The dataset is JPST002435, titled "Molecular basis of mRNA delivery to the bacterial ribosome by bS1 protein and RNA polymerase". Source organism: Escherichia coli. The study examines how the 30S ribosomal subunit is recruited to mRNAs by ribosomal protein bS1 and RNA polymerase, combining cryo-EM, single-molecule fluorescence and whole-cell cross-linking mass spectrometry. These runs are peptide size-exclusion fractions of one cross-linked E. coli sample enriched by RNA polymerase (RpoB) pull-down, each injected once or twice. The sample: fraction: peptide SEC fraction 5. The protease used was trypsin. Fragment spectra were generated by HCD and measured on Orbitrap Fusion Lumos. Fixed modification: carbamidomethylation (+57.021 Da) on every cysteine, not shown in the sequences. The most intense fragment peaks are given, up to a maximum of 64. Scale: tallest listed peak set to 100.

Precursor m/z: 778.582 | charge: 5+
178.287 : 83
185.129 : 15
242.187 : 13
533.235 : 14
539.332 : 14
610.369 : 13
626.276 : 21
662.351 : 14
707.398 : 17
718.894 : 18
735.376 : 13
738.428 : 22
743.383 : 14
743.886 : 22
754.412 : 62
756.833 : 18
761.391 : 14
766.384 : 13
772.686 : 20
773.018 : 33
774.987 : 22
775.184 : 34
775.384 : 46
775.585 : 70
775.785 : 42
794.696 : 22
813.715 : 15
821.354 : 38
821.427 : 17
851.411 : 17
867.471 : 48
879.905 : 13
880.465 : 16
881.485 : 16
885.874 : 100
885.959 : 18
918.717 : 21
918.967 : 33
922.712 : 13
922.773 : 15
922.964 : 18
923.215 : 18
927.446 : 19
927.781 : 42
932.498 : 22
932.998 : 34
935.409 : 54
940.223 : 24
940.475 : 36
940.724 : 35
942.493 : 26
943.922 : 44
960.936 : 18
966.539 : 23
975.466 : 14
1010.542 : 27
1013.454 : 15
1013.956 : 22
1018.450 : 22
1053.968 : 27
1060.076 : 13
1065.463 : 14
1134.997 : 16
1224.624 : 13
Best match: MSMGHEVVGHWFNEEVK[Formyl]ENLALLDEVEQAAHALK
How sure: tentative, 40%
Neutral mass: 3887.874 Da
Peak labels: 242.187 y2-H2O | 533.235 b10^2 | 539.332 y5 | 610.369 y6 | 626.276 b11^2 | 662.351 y12^2 | 718.894 y13^2 | 738.428 y7 | 754.412 y14^2 | 756.833 b13^2 | 774.987 p-H2O^5 | 775.184 p-NH3^5 | 775.384 p-NH3^5 iso1 | 775.585 p-NH3^5 iso2 | 775.785 p-NH3^5 iso3 | 794.696 b20^3 | 821.354 b14^2 | 867.471 y8 | 885.874 b15^2 | 932.498 y17^2 | 932.998 y17^2 iso1 | 935.409 b16^2 | 966.539 y9 | 1010.542 y18^2 | 1013.454 b17^2 | 1013.956 b17^2 iso1 | 1060.076 y19^2 | 1065.463 b10 | 1134.997 b19^2